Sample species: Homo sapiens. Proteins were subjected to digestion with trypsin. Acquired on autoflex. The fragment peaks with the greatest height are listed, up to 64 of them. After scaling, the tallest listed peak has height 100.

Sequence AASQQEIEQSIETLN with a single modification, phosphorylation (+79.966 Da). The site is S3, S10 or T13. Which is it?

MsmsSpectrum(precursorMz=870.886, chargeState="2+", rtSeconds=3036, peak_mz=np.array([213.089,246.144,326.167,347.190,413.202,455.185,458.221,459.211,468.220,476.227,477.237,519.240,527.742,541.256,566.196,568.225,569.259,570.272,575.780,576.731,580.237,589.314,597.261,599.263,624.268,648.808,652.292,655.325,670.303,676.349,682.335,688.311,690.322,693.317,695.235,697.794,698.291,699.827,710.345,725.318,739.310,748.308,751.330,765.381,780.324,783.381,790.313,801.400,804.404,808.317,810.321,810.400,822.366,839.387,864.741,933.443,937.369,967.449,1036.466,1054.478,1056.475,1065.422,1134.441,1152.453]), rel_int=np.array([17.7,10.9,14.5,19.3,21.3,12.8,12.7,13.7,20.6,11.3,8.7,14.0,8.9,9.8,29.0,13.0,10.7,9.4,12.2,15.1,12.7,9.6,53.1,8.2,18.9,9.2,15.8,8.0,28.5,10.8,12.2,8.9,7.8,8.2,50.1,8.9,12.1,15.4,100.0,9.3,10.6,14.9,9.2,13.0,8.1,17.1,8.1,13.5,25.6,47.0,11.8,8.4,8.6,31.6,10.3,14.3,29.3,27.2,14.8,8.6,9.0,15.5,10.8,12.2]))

The modification resides on S3; written in full, AAS(ph)QQEIEQSIETLN. Take b6 at 695.235, b7 at 808.317 and b8 at 937.369: this evidence fits S3 and not S10. Agreement with b6 at 695.235, b7 at 808.317 and b8 at 937.369 is found for S3 but not for T13.

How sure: confident
What each peak is:
m/z 246.14: y2
m/z 347.19: y3
m/z 458.22: y4-H2O
m/z 459.21: y4-NH3
m/z 468.22: b5-H3PO4
m/z 476.23: y4
m/z 566.20: b5
m/z 589.31: y5
m/z 597.26: b6-H3PO4
m/z 676.35: y6
m/z 695.24: b6
m/z 710.35: b7-H3PO4
m/z 780.32: a7
m/z 790.31: b7-H2O
m/z 804.40: y7
m/z 808.32: b7
m/z 839.39: b8-H3PO4
m/z 933.44: y8
m/z 937.37: b8
m/z 967.45: b9-H3PO4
m/z 1054.48: b10-H3PO4
m/z 1065.42: b9
m/z 1134.44: b10-H2O
m/z 1152.45: b10